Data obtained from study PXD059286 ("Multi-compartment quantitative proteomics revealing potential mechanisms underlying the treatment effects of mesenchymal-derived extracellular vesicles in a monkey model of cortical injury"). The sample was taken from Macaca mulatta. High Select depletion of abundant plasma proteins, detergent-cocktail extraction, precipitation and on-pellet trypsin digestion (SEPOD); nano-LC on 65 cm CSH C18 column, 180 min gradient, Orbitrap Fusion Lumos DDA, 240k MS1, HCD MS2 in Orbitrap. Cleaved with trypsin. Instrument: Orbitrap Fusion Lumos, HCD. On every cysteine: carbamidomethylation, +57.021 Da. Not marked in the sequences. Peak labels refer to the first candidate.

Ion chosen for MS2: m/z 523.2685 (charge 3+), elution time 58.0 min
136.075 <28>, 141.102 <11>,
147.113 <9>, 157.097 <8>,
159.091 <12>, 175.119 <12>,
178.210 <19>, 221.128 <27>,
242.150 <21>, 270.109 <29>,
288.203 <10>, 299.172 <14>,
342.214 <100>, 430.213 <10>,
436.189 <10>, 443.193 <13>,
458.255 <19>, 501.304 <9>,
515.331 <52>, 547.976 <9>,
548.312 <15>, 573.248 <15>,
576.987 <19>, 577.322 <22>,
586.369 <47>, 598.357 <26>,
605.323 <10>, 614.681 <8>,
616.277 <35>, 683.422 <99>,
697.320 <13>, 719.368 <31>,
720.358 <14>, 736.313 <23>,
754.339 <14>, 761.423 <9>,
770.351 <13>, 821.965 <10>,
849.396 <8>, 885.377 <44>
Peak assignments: y1 (175.119) | y2 (288.203) | y4 (515.331) | y5 (586.369) | y6 (683.422) | y6(2+) (342.214) | b4 (430.213) | b6 (616.277) | b8 (770.351) | b9 (885.377) | b9(2+) (443.193) | internal PGD (270.109) | internal ANL (299.172)
Peptide matches:
1. M(ox)GPKGEPGDPANLLR (0.99)
Calculated mass: 1566.7824 Da
Precursor error: +0.8 ppm
Intensity explained: 53%
Backbone bonds with an ion: 8 of 14
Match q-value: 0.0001
Observed mass: 1566.784 Da
Order taken from the database: M1-K4, G5-E6, P7-G8, N12-L13